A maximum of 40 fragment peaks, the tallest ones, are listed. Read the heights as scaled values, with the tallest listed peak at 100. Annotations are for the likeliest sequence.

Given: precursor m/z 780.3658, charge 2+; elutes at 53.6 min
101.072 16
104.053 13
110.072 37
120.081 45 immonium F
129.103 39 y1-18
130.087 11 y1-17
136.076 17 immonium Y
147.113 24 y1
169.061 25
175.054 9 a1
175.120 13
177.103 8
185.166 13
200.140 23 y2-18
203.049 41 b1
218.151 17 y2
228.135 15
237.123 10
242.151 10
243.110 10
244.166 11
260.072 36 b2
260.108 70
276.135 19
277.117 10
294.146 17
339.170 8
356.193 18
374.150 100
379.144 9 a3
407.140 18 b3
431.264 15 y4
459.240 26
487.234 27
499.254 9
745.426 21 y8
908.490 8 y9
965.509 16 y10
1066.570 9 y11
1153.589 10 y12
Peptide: (+42.01)-C(+57.02)GFSTGYGSAVNVAK
Certainty: secure
Elemental formula: C67H102N18O23S
Mass error: +5.4 ppm
Intensity explained: 43%
Measured neutral mass: 1558.717 Da
Order not shown by the fragments: G8-V11, N12-V13

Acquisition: Sample source (organism): Homo sapiens. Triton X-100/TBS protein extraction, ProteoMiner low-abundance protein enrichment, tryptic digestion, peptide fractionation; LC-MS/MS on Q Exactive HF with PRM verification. Experimental condition: material: liver tissue; method: LC-MS/MS, Q Exactive HF. For these spectra the fragmentation method was HCD.